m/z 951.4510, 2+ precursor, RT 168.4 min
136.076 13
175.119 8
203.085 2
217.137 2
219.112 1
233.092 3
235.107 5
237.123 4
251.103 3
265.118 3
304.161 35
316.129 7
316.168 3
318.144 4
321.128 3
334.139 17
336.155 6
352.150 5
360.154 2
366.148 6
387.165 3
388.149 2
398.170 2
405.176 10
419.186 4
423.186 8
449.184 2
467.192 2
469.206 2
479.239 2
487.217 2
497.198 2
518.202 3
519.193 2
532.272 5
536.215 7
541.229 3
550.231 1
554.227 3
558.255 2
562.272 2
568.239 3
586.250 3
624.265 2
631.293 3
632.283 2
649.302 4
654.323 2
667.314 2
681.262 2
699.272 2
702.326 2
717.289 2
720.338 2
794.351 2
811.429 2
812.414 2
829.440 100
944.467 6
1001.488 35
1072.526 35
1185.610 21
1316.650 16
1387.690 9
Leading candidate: YSTYAMLAGDPSILDER 0.99
Precursor mass error: -0.1 ppm | Intensity explained: 81% | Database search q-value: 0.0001 | Precursor neutral mass: 1900.887 Da | Residues the ladder does not order: Y1-S2, P11-I13
Marked peaks: 136.076 (imm. Y); 175.119 (y_1); 203.085 (internal-AM); 233.092 (b_2-H2O); 235.107 (internal-YA); 237.123 (internal-TY-CO); 251.103 (b_2); 265.118 (internal-TY); 304.161 (y_2); 316.168 (internal-AML); 318.144 (internal-TYA-H2O); 334.139 (b_3-H2O); 336.155 (internal-TYA); 352.150 (b_3); 366.148 (internal-YAM); 419.186 (y_3); 423.186 (internal-STYA); 467.192 (internal-TYAM); 497.198 (b_4-H2O); 532.272 (y_4); 558.255 (a_5); 568.239 (b_5-H2O); 586.250 (b_5); 717.289 (b_6); 811.429 (y_7-H2O); 812.414 (y_7-NH3); 829.440 (y_7); 944.467 (y_8); 1001.488 (y_9); 1072.526 (y_10); 1185.610 (y_11); 1316.650 (y_12); 1387.690 (y_13)

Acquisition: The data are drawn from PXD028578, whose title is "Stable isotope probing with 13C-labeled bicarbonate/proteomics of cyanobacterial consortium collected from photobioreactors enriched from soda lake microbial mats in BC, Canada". Sample conditions: organism: cyanobacterial consortium (Candidatus Phormidium alkaliphilum with heterotrophic bacteria); material: cell pellet; treatment: 13C-bicarbonate (2% 13C); setting: stirred photobioreactor, 16:8 h light:dark. Cleaved with trypsin. The fragmentation method was HCD, and the measurements were made on Q Exactive.